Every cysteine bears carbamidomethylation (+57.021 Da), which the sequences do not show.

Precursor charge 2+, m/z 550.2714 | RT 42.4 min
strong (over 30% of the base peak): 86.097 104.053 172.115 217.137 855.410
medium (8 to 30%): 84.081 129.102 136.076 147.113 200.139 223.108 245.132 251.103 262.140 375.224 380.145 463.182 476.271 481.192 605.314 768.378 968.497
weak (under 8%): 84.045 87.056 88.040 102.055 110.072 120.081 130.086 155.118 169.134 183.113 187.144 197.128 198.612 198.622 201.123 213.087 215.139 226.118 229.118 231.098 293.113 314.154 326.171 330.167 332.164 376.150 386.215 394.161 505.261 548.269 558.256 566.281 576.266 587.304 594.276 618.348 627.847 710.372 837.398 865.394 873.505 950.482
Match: MLSYETLDK
Reliability: 99%
Formula: C48H78N10O17S
Calculated mass: 1098.5267 Da
Explained intensity: 82%
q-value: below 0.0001
Precursor neutral mass: 1098.528 Da
Explained peaks: 147.113 y1 | 262.140 y2 | 375.224 y3 | 476.271 y4 | 605.314 y5 | 768.378 y6 | 855.410 y7 | 968.497 y8 | 245.132 b2 | 332.164 b3 | 129.102 y1-H2O | 130.086 y1-NH3 | 587.304 y5-H2O | 837.398 y7-H2O | 950.482 y8-H2O | 314.154 b3-H2O | 217.137 a2 | 183.113 int LS-H2O | 187.144 int TL-CO | 197.128 int TL-H2O | 201.123 int LS | 213.087 int ET-H2O | 215.139 int TL | 223.108 int SY-CO | 229.118 int LD | 231.098 int ET | 251.103 int SY | 293.113 int YE | 330.167 int TLD | 376.150 int YET-H2O | 380.145 int SYE | 394.161 int YET | 481.192 int SYET | 84.045 Imm-E-H2O | 84.081 Imm-K-NH3 | 86.097 Imm-L/I | 88.040 Imm-D | 102.055 Imm-E | 104.053 Imm-M | 136.076 Imm-Y

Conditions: Sample conditions: organism: Treponema phagedenis; material: cell pellet. Cleaved with trypsin. MS instrument: Q Exactive.